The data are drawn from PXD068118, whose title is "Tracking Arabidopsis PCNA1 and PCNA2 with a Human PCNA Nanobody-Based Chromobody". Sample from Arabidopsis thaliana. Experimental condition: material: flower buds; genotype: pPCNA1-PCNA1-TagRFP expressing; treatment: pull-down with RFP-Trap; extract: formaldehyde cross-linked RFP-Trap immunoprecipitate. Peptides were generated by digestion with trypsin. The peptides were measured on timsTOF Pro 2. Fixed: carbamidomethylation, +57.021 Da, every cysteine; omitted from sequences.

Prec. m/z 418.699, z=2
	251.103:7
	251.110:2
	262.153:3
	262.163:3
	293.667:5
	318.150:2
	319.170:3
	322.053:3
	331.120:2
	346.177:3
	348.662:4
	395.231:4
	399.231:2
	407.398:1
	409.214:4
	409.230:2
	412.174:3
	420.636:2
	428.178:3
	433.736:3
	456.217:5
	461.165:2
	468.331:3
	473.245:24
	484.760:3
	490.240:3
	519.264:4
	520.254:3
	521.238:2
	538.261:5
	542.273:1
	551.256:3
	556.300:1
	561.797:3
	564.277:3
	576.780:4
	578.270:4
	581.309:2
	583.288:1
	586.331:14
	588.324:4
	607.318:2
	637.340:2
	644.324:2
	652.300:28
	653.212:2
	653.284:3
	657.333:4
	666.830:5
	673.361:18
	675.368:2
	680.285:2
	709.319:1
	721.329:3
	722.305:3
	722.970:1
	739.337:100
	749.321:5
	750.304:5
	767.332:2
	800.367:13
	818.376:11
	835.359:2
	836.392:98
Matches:
1) PSNEFSR (98%)
Calculated monoisotopic mass: 835.3824 Da | Matched intensity: 53% | Bonds covered: 5 of 6 | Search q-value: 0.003 | Protein match: Proliferating cellular nuclear antigen 1 (PCNA, Q9M7Q7) | Organism: Arabidopsis thaliana | Specificity: one end was not made by the enzyme | Residues whose order the peaks leave open: S6-R7
Explained peaks: 262.153 is y2+, 409.214 is y3+, 538.261 is y4+, 652.300 is y5+, 739.337 is y6+, 428.178 is b4+, 520.254 is y4-H2O+, 521.238 is y4-NH3+, 721.329 is y6-H2O+, 722.305 is y6-NH3+, 836.392 is parent+